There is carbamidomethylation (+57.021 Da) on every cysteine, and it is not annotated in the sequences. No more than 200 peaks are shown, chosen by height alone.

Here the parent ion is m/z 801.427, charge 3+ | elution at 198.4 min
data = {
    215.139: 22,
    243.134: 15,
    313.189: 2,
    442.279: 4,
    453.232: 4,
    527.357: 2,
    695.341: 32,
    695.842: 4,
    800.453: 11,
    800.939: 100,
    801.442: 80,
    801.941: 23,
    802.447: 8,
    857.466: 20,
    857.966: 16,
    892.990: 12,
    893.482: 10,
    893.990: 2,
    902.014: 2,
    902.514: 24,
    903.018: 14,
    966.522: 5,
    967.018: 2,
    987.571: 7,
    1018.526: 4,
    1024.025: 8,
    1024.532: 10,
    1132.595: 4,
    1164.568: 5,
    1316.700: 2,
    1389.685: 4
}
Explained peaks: a(2) at 215.139; b(2) at 243.134; b(4)-H2O at 453.232; y(5) at 527.357; y(17)++ at 857.466; y(17)++ isotope at 857.966; y(18)++ at 892.990; y(19)++ at 966.522; y(19)++ isotope at 967.018; y(9) at 1018.526; y(20)++ at 1024.025; y(20)++ isotope at 1024.532; y(12) at 1316.700
Top hit: ELIDFAGGIAVNALGHCHPALVK (prob. 0.90)
Chemical formula: C108H172N30O30S
Theoretical neutral mass: 2401.2576 Da
Explained intensity: 26%
Protein match: Acetylornithine aminotransferase (argD, P59319)
Position in protein: 43-65

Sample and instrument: The specimen is from Pseudomonas putida KT2440. Sample details: strain: PaW85 (KT2440 isogenic); material: whole cells; genotype: wild type; medium: M9 glucose + casamino acids; time: mid-log phase. Proteolytic enzyme: trypsin. The data come from LTQ Orbitrap XL.